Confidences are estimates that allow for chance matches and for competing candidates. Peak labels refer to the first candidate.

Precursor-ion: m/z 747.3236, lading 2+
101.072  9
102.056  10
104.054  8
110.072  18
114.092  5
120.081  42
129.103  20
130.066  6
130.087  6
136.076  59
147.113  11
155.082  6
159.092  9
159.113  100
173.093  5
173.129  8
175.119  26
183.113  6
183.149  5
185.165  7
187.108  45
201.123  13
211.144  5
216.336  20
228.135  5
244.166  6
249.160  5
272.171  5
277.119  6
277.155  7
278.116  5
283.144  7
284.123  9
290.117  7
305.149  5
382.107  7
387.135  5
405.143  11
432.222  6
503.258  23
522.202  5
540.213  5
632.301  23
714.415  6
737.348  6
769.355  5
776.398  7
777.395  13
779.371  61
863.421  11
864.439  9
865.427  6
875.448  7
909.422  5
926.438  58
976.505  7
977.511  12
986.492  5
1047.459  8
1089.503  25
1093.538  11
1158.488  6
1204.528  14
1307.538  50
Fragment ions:
* 101.07 = imm Q
* 102.06 = imm E
* 120.08 = imm F
* 136.08 = imm Y
* 159.11 = a2
* 175.12 = y1
* 187.11 = b2
* 277.12 = int. FE
* 290.12 = b3
* 382.11 = int. CDY
* 387.14 = b4-H2O
* 405.14 = b4
* 432.22 = y3
* 503.26 = y4
* 632.30 = y5
* 779.37 = y6
* 926.44 = y7
* 1089.50 = y8
* 1204.53 = y9
* 1307.54 = y10
Sequence: SVCDYFFEAQER (prob. 0.99)
Calculated monoisotopic mass: 1492.6293 Da | Mass error: +2.3 ppm | Bond coverage: 9 of 11 | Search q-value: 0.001 | Taxon: Homo sapiens | Neutral mass: 1492.633 Da | Order taken from the database: S1-V2, Q10-E11

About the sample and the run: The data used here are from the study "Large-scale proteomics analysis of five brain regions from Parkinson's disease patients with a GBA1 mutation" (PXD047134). Sample organism: Homo sapiens. The sample: material: brain tissue; clinical group: idiopathic Parkinson's disease. Proteolytic enzyme: trypsin. MS2 spectra: HCD, acquired on Q Exactive HF.